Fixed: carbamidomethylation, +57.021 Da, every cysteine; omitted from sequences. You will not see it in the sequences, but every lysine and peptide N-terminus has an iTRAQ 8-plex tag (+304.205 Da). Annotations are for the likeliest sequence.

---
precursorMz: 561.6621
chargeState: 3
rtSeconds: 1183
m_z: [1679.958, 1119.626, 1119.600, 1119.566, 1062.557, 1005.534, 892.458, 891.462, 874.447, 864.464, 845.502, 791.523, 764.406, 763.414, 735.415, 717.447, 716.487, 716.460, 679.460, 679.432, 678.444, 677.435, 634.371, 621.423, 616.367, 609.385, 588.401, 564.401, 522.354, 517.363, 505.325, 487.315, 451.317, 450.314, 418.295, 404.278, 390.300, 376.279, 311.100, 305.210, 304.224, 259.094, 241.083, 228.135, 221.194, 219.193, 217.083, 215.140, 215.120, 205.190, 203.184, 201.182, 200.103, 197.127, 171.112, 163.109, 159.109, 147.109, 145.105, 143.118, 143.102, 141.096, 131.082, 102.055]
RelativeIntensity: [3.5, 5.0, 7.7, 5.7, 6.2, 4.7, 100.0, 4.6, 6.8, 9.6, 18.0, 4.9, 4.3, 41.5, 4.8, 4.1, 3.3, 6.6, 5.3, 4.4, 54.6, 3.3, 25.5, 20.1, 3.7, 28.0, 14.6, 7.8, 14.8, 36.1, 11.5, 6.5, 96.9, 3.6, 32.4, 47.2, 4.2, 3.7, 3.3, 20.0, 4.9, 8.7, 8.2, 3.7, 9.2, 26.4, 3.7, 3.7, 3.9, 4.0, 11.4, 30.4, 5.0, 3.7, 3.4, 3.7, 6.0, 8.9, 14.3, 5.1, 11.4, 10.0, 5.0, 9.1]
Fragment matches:
imm(E)	102.055
internal-IG-CO	143.118
internal-IG	171.112
internal-SE	217.083
internal-IGG	228.135
internal-EE-H2O	241.083
internal-EE	259.094
tag ion	305.210
a1	390.300
b1	418.295
y1	451.317
b2-H2O	487.315
b2	505.325
y2	564.401
b3-H2O	616.367
y3	621.423
b3	634.371
y4	678.444
a4	735.415
b4	763.414
y5	791.523
a5	864.464
b5-H2O	874.447
b5	892.458
b6	1005.534
b7	1062.557
b8	1119.600
Possible sequences: {"LSEEEIGGLK": 0.99}
Mods: only the fixed ones
Formula: C60[13C]14H127N17[15N]2O24
Monoisotopic mass: 1681.9712 Da
Error: -4.0 ppm
Backbone bonds with an ion: 9 of 9
Neutral mass: 1681.964 Da
Residues whose order the peaks leave open: none

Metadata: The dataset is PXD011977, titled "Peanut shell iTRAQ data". The sample derives from Arachis hypogaea. Sample conditions: run type: fraction series; material: shell; extract: high-pH reversed-phase peptide fraction; itraq channels: mixed treatment conditions. Digest: trypsin. The mass spectrometer was TripleTOF 5600.